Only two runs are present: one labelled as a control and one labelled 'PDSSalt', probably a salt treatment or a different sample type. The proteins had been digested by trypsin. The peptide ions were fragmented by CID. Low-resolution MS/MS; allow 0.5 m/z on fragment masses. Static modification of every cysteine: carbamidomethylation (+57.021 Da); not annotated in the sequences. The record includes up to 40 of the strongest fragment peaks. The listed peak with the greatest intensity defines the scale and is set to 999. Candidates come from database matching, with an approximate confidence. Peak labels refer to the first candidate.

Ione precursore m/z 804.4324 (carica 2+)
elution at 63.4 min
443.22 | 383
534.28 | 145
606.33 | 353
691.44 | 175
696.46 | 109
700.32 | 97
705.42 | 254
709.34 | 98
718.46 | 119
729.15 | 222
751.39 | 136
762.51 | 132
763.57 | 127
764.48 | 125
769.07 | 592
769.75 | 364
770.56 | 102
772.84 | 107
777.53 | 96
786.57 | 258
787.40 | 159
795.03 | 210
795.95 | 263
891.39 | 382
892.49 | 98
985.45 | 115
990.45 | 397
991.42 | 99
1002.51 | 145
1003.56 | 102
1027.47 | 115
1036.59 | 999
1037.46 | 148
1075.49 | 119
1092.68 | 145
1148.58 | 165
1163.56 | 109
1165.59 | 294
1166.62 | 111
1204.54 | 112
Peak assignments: y4 at 443.22; y5 at 606.33; b7-NH3 at 700.32; y6 at 705.42; y7 at 891.39; y7 13C at 892.49; b9-NH3 at 985.45; b9 at 1002.51; b9 13C at 1003.56; y9-NH3 at 1075.49; y9 at 1092.68; b10-NH3 at 1148.58; y10 at 1163.56; b10 at 1165.59; b10 13C at 1166.62
Potential peptides:
1) VVFVANSWVYPQAK (strong, 90%)
Elemental formula: C78H114N18O19 | Error: -0.3 ppm | Matched intensity: 35% | Order taken from the database: V1-V4, N6-S7, P11-K14